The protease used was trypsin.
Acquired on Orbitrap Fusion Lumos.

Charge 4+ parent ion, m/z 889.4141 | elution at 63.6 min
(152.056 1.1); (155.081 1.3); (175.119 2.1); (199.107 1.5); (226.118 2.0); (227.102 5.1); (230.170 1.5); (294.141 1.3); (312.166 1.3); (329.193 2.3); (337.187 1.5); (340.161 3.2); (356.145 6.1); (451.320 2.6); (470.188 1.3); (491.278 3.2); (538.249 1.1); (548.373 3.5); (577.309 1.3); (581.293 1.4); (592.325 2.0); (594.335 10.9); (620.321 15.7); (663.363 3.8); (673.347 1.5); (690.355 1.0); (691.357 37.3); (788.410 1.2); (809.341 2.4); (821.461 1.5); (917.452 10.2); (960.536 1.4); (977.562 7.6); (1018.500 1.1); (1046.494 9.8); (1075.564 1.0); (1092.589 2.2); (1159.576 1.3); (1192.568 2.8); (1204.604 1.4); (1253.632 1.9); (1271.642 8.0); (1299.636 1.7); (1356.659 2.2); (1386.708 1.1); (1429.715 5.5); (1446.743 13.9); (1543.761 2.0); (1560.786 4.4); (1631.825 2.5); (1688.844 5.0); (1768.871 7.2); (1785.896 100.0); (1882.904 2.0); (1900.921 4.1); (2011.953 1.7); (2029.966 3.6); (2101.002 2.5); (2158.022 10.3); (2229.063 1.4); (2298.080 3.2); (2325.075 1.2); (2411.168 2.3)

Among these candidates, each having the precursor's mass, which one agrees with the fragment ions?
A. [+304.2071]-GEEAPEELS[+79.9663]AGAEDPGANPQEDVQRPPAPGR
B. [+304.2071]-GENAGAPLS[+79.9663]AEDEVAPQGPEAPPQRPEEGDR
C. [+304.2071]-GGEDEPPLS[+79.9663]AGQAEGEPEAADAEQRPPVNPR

Answer: A ([+304.2071]-GEEAPEELS[+79.9663]AGAEDPGANPQEDVQRPPAPGR).

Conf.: high
Identified fragments: 155.081 internal PG; 175.119 y1; 199.107 internal PE-CO; 226.118 internal PQ; 227.102 internal PE; 312.166 y3-NH3; 329.193 y3; 340.161 internal NPQ; 356.145 internal PEE; 470.188 internal PQED; 491.278 b2; 577.309 y6-NH3; 592.325 a3; 594.335 y6; 620.321 b3; 663.363 a4; 673.347 b4-H2O; 691.357 b4; 788.410 b5; 917.452 b6; 960.536 y9-NH3; 977.562 y9; 1018.500 a7; 1046.494 b7; 1075.564 y10-NH3; 1092.589 y10; 1159.576 b8; 1204.604 y11-NH3; 1299.636 b10-H3PO4; 1356.659 b11-H3PO4; 1429.715 y13-NH3; 1446.743 y13; 1543.761 y14-NH3; 1560.786 y14; 1631.825 y15; 1688.844 y16; 1768.871 y17-NH3; 1785.896 y17; 1882.904 y18-H2O; 1900.921 y18; 2011.953 y19-H2O; 2029.966 y19; 2101.002 y20; 2158.022 y21; 2229.063 y22; 2298.080 y23-H3PO4; 2411.168 y24-H3PO4